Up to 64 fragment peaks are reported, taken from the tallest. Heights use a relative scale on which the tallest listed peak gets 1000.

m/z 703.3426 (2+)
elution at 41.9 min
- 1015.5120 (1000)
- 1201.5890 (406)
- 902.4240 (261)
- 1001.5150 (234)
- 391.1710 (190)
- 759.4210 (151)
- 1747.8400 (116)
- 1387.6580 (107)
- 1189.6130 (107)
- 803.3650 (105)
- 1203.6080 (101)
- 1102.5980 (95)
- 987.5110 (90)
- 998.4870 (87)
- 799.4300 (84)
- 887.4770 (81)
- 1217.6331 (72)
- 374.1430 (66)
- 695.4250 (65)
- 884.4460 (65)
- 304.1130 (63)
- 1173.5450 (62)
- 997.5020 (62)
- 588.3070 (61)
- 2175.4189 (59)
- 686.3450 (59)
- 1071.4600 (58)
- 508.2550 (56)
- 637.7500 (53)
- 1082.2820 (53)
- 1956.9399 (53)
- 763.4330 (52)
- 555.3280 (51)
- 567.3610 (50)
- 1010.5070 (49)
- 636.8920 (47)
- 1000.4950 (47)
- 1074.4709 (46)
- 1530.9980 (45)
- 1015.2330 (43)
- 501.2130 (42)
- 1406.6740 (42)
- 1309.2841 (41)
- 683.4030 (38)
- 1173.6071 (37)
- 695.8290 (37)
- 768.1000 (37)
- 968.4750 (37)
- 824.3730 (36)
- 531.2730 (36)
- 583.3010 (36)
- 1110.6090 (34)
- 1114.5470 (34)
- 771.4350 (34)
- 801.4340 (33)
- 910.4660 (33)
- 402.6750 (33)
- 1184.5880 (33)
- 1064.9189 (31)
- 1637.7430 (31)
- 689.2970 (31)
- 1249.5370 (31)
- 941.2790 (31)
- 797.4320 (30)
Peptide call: SESTNQRVLWW, near certain
Modified residues: none | Elemental formula: C63H92N18O19 | Theoretical neutral mass: 1404.6786 Da | Share of listed intensity explained: 59% | Bond coverage: 9 of 10 | Observed mass: 1404.671 Da | Residues the ladder does not order: S1-E2
Peak annotations: 304.11 (b_3), 391.17 (y_2), 508.26 (b_9 2+), 555.33 (int. RVLW), 759.42 (y_5), 803.37 (b_7), 884.45 (b_8-H2O), 887.48 (y_6), 902.42 (b_8), 987.51 (a_9), 997.50 (b_9-H2O), 998.49 (b_9-NH3), 1001.52 (y_7), 1015.51 (b_9), 1102.60 (y_8), 1173.61 (a_10), 1184.59 (b_10-NH3), 1189.61 (y_9), 1201.59 (b_10)

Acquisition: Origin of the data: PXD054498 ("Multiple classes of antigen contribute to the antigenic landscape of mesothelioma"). Sample organism: Homo sapiens. Conditions of this sample: material: pleural effusion cells; clinical group: epithelioid malignant pleural mesothelioma; extract: HLA class I peptides (W6/32 immunoprecipitation). Digestion protocol: none (no protease). Spectra from Bruker Daltonics timsTOF series.